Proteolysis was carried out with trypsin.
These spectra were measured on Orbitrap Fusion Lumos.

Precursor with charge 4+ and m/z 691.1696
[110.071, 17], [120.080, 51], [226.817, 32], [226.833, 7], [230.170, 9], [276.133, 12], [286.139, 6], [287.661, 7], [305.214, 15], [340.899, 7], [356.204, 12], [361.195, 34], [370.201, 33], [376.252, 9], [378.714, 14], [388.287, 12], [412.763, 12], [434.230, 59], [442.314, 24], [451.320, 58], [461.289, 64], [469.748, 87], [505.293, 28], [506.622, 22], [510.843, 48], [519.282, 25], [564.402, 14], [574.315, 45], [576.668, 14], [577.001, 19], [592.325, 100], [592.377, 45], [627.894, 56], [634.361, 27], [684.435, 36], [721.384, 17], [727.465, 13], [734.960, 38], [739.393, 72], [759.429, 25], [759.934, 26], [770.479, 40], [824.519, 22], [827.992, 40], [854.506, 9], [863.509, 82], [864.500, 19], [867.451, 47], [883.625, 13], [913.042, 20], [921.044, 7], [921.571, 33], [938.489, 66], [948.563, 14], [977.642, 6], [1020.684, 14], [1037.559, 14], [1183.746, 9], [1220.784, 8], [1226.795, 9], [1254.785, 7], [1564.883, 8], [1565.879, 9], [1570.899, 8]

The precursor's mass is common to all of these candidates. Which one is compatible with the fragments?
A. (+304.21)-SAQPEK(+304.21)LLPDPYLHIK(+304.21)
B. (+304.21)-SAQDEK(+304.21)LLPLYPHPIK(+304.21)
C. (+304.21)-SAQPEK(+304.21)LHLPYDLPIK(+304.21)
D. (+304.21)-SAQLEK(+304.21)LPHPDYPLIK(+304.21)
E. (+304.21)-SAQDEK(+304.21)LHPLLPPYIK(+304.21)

Selected: E, (+304.21)-SAQDEK(+304.21)LHPLLPPYIK(+304.21).

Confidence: 90%
Matched peaks: 461.29 = y5++, 451.32 = y1+, 574.32 = b3-NH3+, 921.57 = y5+, 634.36 = b6++, 759.93 = b8++ 13C, 759.43 = b8++, 506.62 = b8+++, 824.52 = y4+, 577.00 = b10+++ 13C, 864.50 = b10++, 110.07 = Imm-H, 305.21 = cleaved tag, 576.67 = b10+++, 564.40 = y2+, 727.47 = y3+, 412.76 = y4++, 921.04 = b11++
Probable second peptide in the scan: (+304.21)-AESFQAVADATLAYHK(+304.21)K(+304.21), charge 4, m/z 691.40; its peaks: 505.29 = b2+, 592.33 = b3+, 739.39 = b4+, 867.45 = b5+, 883.63 = y2+, 938.49 = b6+, 1020.68 = y3+, 1037.56 = b7+, 1183.75 = y4+, 1254.79 = y5+